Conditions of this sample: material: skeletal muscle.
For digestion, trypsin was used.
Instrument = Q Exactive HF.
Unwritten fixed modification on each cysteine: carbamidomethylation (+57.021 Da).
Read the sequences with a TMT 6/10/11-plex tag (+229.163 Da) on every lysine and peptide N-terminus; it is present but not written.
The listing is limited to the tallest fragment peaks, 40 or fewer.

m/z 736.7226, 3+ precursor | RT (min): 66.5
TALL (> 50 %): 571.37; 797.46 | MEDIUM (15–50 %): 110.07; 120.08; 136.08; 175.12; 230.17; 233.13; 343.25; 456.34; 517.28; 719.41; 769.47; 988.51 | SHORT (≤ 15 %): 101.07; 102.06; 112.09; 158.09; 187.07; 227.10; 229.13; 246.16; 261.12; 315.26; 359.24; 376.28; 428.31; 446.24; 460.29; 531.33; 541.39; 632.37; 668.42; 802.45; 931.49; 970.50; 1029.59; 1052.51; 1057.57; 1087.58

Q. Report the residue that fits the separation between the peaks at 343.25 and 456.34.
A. Delta = 113.09; match: leucine or isoleucine (L/I) (residue mass 113.08).

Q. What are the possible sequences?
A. LLDPEPYVGEM[Oxidation]STATLAR (very high, 99%)

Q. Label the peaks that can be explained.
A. {"571.37": "b3", "797.46": "b5", "230.17": "tag ion", "988.51": "y10-CH4SO", "233.13": "internal-PY-CO", "175.12": "y1", "343.25": "b1", "769.47": "a5", "136.08": "imm Y", "456.34": "b2", "719.41": "y7", "261.12": "internal-PY", "802.45": "y8-CH4SO", "531.33": "y5", "1087.58": "y11-CH4SO", "315.26": "a1", "102.06": "imm E", "632.37": "y6", "668.42": "b4", "227.10": "internal-PE", "460.29": "y4", "158.09": "y1-NH3", "931.49": "y9-CH4SO", "246.16": "y2", "1029.59": "a7", "359.24": "y3", "1057.57": "b7", "187.07": "internal-GE", "112.09": "imm R-NH3", "1052.51": "y10", "229.13": "y2-NH3"}

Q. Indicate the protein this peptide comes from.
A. Cullin-associated NEDD8-dissociated protein 2 (Cand2, Q6ZQ73), residues 559 to 576.

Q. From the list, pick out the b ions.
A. b1, b2, b3, b4, b5 and b7.